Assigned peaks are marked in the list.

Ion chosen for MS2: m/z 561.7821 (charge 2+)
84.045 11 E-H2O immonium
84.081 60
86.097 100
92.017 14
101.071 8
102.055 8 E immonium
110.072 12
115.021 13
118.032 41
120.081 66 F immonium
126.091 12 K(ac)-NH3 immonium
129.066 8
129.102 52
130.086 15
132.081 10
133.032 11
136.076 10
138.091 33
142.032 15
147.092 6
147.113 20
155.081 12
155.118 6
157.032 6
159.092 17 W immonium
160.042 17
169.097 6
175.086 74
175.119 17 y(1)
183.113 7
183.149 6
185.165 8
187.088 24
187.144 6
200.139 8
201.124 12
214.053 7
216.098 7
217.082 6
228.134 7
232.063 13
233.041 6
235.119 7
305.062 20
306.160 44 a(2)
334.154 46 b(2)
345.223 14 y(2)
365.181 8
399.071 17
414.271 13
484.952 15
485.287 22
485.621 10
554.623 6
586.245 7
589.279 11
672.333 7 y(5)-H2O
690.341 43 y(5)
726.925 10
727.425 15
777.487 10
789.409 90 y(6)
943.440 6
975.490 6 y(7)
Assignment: FWVESEK[Acetyl]R (90%)
Mass error: -0.8 ppm
Cleavages seen: 5 of 7
Stretches of unproven order: E4-E6

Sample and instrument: Sample details: method: data-dependent acquisition. Protease for the digest: trypsin. These are HCD spectra.